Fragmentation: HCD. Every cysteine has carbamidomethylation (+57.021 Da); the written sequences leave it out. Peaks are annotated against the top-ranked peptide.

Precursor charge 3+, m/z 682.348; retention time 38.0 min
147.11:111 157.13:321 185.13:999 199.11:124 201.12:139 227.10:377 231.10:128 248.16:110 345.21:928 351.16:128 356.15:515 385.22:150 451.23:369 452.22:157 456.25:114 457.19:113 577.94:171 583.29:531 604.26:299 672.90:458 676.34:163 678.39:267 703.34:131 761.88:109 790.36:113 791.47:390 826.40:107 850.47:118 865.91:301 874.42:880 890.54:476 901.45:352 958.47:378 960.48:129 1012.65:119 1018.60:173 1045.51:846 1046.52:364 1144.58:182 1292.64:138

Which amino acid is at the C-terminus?
K = lysine.

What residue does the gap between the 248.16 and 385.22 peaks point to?
Gap: 137.06 | Match: histidine (H) | Residue mass: 137.06

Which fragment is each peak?
147.11 y1
157.13 a2
185.13 b2
199.11 int PE-CO
227.10 int PE
231.10 int ET
248.16 y2
356.15 int PEE
385.22 y3
451.23 y7++
457.19 int PEET
604.26 int PEETF
676.34 y5
865.91 y15-NH3++
874.42 y15++
901.45 b8
958.47 y8
1045.51 y9
1144.58 b11

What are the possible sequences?
LALPEETFVSGPQYQHTK 0.99

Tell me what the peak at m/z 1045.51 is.
That's y9 at m/z 1045.51, in other words the last 9 residues (SGPQYQHTK), charge 1+.

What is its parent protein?
Zinc finger protein 597 (ZNF597, Q96LX8), residues 283 to 300.